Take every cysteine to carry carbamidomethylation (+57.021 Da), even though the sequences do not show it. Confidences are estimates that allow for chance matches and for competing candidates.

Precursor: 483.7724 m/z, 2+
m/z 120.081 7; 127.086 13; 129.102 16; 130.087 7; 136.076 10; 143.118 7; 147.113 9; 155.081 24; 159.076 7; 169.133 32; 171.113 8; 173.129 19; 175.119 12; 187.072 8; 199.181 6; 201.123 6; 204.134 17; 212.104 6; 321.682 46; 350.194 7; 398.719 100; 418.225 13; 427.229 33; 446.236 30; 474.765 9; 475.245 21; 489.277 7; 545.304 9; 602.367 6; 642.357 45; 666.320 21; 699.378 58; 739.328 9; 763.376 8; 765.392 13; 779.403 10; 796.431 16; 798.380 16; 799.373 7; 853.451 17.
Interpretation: LGPGPVGVDR
Match confidence: very strong
Also possible: none
Mods: none
Elemental formula: C42H71N13O13
Error: +0.8 ppm
Matched intensity: 65%
Bond coverage: 7 of 9
Observed mass: 965.530 Da
Order taken from the database: G7-D9
Interpreted peaks: 127.086: int. GP-28, 143.118: a2, 155.081: int. GP, 171.113: b2, 175.119: y1, 212.104: int. GPG, 321.682: y6^2, 350.194: y7^2, 398.719: y8^2, 418.225: y9-18^2, 427.229: y9^2, 446.236: y4, 474.765: parent-18^2, 545.304: y5, 642.357: y6, 699.378: y7, 779.403: y8-17, 796.431: y8, 853.451: y9

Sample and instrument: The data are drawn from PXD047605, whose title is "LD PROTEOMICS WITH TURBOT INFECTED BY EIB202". Biological source: Scophthalmus maximus. Recorded for this sample: material: liver lipid droplets; time: 48 hours post-injection; treatment: PBS injection (control). Digestion: trypsin. The spectra come from Q Exactive HF, and fragmentation was by HCD.